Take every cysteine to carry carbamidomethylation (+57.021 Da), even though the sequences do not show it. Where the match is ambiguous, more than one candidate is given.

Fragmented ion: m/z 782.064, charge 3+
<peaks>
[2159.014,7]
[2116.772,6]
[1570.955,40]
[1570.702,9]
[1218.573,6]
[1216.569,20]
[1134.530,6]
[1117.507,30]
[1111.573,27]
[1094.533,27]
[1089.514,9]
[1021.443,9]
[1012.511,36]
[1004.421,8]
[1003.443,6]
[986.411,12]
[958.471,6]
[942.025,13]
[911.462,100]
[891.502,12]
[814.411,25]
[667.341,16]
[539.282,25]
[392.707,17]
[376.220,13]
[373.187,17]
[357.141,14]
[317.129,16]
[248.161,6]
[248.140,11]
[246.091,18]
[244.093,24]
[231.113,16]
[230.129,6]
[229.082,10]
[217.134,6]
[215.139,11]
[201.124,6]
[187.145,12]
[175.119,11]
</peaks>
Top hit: QFGSGDRWSIVVTPFQYGATK
Posterior probability: 99%
Also possible: none
Elemental formula: C108H158N28O31
Theoretical neutral mass: 2343.1648 Da
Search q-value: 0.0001
Order not fixed by the main ion series: Q1-S9, G18-A19, T20-K21
Fragment ions: 248.161 y2 +TK, 376.220 y4 +GA, 539.282 y5 +Y, 667.341 y6 +Q, 814.411 y7 +F, 911.462 y8 +P, 1012.511 y9 +T, 1111.573 y10 +V, 1021.443 b9, 1134.530 b10 +I, 1003.443 b9-H2O, 1004.421 b9-NH3, 1117.507 b10-NH3, 1216.569 b11-NH3, 248.140 a2, 201.124 SI internal, 373.187 PFQ internal

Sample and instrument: The sample was sourced from Schistosoma mansoni. Conditions of this sample: material: esophageal fragment; time: adult, 45 days after mouse infection. Proteolysis was carried out with trypsin.